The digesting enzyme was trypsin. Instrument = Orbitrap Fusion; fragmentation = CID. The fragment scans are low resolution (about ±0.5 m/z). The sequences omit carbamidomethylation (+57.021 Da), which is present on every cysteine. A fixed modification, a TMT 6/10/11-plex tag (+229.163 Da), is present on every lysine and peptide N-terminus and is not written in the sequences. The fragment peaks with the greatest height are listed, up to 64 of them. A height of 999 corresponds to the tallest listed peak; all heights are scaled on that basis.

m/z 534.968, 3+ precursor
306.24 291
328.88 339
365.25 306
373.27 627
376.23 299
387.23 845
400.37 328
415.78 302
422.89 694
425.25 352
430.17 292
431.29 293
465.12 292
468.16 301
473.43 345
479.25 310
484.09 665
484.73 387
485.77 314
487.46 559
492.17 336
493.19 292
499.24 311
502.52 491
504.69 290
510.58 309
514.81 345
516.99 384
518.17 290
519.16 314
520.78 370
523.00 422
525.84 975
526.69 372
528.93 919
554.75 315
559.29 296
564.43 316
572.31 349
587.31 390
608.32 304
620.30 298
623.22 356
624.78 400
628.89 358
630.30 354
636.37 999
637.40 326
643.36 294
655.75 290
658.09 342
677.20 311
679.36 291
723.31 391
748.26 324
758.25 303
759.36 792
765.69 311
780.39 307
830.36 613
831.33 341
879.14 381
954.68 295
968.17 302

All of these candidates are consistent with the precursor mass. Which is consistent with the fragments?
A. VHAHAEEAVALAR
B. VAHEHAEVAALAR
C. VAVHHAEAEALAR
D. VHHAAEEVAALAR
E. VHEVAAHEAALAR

VAVHHAEAEALAR, option C. Matched b and y ions: 11 for A, 9 for B, 18 for C, 10 for D and 10 for E.

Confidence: confident
Ions assigned:
b_2	400.37
y_8^2+ or b_10^3+	415.78
b_6^2+	422.89
y_4	430.17
y_9^2+	484.09
b_7^2+	487.46
b_3	499.24
b_8^2+	523.00
p-H2O^3+	528.93
y_5	559.29
b_9^2+	587.31
y_6	630.30
b_4	636.37
b_4 isotope	637.40
b_11^2+	679.36
y_7	759.36
y_8	830.36
y_8 isotope	831.33